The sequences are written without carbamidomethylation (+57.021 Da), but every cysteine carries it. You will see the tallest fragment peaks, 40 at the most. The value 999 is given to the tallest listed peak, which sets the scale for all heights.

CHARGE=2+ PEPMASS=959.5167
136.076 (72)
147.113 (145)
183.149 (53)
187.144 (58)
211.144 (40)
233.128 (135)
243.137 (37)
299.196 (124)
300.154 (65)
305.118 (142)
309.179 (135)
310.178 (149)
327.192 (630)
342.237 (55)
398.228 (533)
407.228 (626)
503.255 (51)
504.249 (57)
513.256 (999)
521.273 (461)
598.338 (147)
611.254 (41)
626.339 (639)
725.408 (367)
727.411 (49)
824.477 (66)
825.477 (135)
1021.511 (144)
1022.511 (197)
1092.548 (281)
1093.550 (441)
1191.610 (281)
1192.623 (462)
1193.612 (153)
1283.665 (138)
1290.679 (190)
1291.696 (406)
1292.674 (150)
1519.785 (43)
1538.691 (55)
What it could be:
#1 LTLADIVVACN(deam)LLNPYK, 0.95
Modifications: deamidation on N11
Chemical formula: C87H144N20O26S
Cleavages seen: 9 of 16
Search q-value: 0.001
Protein: Elongation factor 1-gamma (PSYICH_LOCUS10838, A0A9P0D676)
Residues: 157-173
Organism: Psylliodes chrysocephalus
Observed mass: 1917.019 Da
Labelled peaks:
y1	147.113
y2	310.178
y3	407.228
y4	521.273
y8	1022.511
y9	1093.550
y10	1192.623
y11	1291.696
y13	1519.785
y4-NH3	504.249
a2	187.144
immonium Y	136.076

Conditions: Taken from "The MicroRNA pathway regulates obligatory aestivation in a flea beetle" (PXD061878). The sample under study is from Psylliodes chrysocephalus. Sample details: material: whole body, adult females (pool of 4). Digestion of the proteins employed trypsin. Measured on Q Exactive (HCD).